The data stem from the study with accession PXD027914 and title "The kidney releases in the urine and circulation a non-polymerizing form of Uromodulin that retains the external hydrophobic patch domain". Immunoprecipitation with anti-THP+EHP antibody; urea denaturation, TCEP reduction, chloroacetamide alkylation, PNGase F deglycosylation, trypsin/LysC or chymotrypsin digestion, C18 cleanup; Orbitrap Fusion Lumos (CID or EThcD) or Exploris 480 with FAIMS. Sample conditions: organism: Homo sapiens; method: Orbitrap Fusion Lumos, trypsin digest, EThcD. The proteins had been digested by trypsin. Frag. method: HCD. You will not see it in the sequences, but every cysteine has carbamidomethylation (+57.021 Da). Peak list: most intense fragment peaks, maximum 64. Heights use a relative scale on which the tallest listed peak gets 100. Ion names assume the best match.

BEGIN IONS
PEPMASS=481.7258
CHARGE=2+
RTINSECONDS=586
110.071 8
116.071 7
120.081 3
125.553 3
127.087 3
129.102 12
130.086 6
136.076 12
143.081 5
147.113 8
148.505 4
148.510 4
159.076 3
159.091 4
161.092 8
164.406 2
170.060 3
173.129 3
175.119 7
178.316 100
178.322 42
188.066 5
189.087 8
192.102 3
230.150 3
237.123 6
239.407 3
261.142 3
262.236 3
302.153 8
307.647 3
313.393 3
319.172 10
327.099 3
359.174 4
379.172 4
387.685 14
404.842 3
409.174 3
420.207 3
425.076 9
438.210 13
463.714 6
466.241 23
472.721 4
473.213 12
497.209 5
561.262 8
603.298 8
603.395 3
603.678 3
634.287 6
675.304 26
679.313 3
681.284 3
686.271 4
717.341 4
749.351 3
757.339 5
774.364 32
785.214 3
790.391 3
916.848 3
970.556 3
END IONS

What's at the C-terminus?
Residue: arginine (R).

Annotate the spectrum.
y1 +R = 175.12, y3 +GS = 319.17, y4 +F = 466.24, y5 +H = 603.30, y5^2 = 302.15, y6 +N = 717.34, y6^2 = 359.17, y7 +G = 774.36, y7^2 = 387.69, y8^2 +T = 438.21, b2 +ST = 189.09, b5 +GNH = 497.21, y7-17 = 757.34, y7-17^2 = 379.17, a2 = 161.09, parent-18^2 = 472.72, parent-17^2 = 473.21, imm(H) = 110.07, imm(F) = 120.08

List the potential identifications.
STGNHFGSR
How sure: 99%

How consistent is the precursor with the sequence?
From the calculated m/z, 481.7256, an error of +0.5 ppm follows.

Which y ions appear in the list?
y1, y3, y4, y5, y6, y7 and y8.